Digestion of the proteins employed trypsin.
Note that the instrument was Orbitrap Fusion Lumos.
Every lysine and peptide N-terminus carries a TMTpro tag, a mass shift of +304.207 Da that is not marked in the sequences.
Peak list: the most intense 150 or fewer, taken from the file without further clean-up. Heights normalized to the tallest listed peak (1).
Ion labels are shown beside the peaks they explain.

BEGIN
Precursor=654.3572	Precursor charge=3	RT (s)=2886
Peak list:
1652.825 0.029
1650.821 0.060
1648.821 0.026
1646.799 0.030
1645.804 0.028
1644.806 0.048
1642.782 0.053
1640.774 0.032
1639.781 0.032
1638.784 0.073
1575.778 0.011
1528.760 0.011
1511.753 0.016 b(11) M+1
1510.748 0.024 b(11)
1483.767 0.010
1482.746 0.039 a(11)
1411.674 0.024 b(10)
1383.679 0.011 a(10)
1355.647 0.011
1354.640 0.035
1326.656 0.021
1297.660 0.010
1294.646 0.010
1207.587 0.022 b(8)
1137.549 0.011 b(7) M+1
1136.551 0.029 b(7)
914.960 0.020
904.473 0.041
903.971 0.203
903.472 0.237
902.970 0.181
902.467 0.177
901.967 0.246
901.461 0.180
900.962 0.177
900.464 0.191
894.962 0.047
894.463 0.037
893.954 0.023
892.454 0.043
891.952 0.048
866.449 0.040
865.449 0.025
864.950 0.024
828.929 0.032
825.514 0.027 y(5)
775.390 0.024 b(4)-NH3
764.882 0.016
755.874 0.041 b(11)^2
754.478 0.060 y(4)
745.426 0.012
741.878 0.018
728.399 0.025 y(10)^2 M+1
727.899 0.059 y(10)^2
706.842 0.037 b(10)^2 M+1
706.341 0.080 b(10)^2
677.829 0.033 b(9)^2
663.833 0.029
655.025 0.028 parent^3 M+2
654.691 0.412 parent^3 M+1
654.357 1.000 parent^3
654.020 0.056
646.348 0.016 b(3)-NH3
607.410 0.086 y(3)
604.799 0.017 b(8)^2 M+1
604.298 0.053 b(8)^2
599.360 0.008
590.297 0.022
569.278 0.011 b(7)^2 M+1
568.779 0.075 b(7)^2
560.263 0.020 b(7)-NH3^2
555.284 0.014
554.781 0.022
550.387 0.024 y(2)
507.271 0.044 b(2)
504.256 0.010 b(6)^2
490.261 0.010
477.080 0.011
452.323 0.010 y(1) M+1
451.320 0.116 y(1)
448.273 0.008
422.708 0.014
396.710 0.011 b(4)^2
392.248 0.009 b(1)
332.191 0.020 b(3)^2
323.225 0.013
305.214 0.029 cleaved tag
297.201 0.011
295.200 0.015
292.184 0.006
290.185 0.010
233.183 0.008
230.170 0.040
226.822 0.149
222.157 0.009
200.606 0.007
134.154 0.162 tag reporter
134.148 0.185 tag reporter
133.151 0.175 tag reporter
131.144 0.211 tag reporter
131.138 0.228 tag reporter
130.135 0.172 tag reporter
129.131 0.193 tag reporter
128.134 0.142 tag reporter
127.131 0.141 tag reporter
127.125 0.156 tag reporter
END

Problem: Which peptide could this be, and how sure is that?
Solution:
1. SDRESQEAFGVK (0.99)

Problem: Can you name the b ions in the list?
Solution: b1, b2, b3, b4, b6, b7, b8, b9, b10 and b11.